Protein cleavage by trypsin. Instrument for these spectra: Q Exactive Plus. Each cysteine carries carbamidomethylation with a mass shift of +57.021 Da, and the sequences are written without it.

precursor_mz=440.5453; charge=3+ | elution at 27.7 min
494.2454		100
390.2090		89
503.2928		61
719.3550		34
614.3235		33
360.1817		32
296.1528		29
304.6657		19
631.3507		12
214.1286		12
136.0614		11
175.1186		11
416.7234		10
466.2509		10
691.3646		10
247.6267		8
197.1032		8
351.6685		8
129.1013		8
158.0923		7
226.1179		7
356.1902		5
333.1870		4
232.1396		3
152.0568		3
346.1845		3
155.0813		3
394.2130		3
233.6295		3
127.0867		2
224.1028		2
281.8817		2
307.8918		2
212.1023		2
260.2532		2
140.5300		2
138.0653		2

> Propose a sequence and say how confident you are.
GRPGS(+79.97)GPQLGTGR
Confidence: confident

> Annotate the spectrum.
175.1186 y1, 232.1396 y2, 333.1870 y3, 390.2090 y4, 503.2928 y5, 631.3507 y6, 214.1286 b2, 158.0923 y1-NH3, 614.3235 y6-NH3, 356.1902 y7-NH3++, 197.1032 b2-NH3, 494.2454 b6-H3PO4, 247.6267 b6-H3PO4++, 296.1528 b7-H3PO4++, 719.3550 b8-H3PO4, 360.1817 b8-H3PO4++, 416.7234 b9-H3PO4++, 127.0867 int(PG-CO), 155.0813 int(PG), 226.1179 int(PQ)

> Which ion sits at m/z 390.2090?
m/z 390.2090 is y4: the last 4 residues (GTGR), charge 1+.

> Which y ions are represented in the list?
y1, y2, y3, y4, y5 and y6.

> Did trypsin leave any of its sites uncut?
No missed sites.

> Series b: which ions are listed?
b2.